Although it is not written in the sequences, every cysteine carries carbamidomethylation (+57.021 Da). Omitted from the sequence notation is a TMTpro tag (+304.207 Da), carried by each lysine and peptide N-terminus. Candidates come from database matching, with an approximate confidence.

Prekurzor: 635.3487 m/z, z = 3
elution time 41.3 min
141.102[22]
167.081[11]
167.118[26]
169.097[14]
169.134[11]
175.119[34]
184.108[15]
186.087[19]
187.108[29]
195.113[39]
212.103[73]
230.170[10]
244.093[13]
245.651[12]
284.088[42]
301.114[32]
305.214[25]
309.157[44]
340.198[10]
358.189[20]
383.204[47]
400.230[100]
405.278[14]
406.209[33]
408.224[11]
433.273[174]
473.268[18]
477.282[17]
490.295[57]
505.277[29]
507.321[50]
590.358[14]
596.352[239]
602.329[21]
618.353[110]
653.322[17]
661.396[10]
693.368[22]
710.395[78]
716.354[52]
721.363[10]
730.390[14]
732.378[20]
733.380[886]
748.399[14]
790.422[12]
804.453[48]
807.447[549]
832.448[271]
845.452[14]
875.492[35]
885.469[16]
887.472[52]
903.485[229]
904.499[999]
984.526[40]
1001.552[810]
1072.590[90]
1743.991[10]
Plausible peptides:
- QGQDVAPPPNPVPQR (confidence 99%)
Mods: only the fixed ones
Calculated monoisotopic mass: 1903.0236 Da
Explained intensity: 94%
Bonds covered: 12 of 14
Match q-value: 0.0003
Order not fixed by the main ion series: P11-V12, P13-Q14
Matched peaks: 904.499 (y8) | 733.380 (b4) | 1001.552 (y9) | 807.447 (y7) | 832.448 (b5) | 596.352 (y5) | 903.485 (b6) | 433.273 (b1) | 618.353 (b3) | 400.230 (y3) | 1072.590 (y10) | 710.395 (y6) | 212.103 (PN internal) | 490.295 (b2) | 887.472 (y8-NH3) | 716.354 (b4-NH3) | 804.453 (a5) | 383.204 (y3-NH3) | 309.157 (PPN internal) | 984.526 (y9-NH3) | 195.113 (PP internal) | 875.492 (a6) | 175.119 (y1) | 406.209 (PPPN internal) | 301.114 (GQD internal) | 505.277 (PPNPV internal) | 167.118 (PP-CO internal) | 305.214 (whole tag) | 141.102 (AP-CO internal) | 693.368 (y6-NH3) | 602.329 (PPPNPV internal) | 186.087 (GQ internal) | 473.268 (b2-NH3) | 885.469 (b6-H2O) | 184.108 (PN-CO internal) | 169.097 (AP internal) | 590.358 (a3) | 405.278 (a1) | 244.093 (QD internal) | 790.422 (y7-NH3) | 408.224 (PNPV internal)

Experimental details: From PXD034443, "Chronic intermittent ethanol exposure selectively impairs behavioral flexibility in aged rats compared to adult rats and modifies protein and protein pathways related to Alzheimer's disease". Species sampled: Rattus norvegicus. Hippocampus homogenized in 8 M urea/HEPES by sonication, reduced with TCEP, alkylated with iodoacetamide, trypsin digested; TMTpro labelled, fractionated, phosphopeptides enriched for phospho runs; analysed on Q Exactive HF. Experimental condition: material: hippocampus; time: aged (70 weeks old at start); tmt mix: ethanol gavage and water gavage rats; fraction: 15. Proteolytic enzyme: trypsin. The measurements were made on Q Exactive HF.